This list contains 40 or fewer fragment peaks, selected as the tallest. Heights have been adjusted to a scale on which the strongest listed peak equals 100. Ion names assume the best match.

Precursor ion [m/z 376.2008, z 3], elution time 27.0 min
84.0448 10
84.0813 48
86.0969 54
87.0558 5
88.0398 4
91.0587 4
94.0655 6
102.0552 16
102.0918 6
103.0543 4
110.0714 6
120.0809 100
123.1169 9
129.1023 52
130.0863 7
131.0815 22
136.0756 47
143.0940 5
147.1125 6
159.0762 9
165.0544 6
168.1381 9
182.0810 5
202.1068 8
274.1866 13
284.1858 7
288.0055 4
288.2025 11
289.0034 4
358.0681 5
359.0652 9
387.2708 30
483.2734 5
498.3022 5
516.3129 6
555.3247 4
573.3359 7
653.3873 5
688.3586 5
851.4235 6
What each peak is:
- y2, 274.1866
- y3, 387.2708
- y4, 516.3129
- y5, 573.3359
- y6, 688.3586
- y7, 851.4235
- y4-H2O, 498.3022
- y5-H2O, 555.3247
- imm. E-H2O, 84.0448
- imm. K-NH3, 84.0813
- imm. L/I, 86.0969
- imm. D, 88.0398
- imm. E, 102.0552
- imm. F, 120.0809
- imm. Y, 136.0756
Match: FKYDGEIRV 99%
Molecular formula: C52H79N13O15
Calculated mass: 1125.5819 Da
Precursor mass error: -1.1 ppm
Backbone bonds with an ion: 6 of 8
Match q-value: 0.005
Protein match: FYN-binding protein 1 (FYB1, O15117)
Location: 699-707
Precursor neutral mass: 1125.581 Da
Residues the ladder does not order: F1-K2, R8-V9

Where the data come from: The sample comes from Homo sapiens. Tissue pulverised and lysed; HLA class I complexes immunopurified with W6/32 antibody on Protein G; peptides eluted in 10% acetic acid; offline RP-HPLC into 11 pooled fractions; nano LC-MS/MS on Q Exactive, label-free. No enzymatic digestion preceded the measurement of these peptides. Recorded on Q Exactive HF.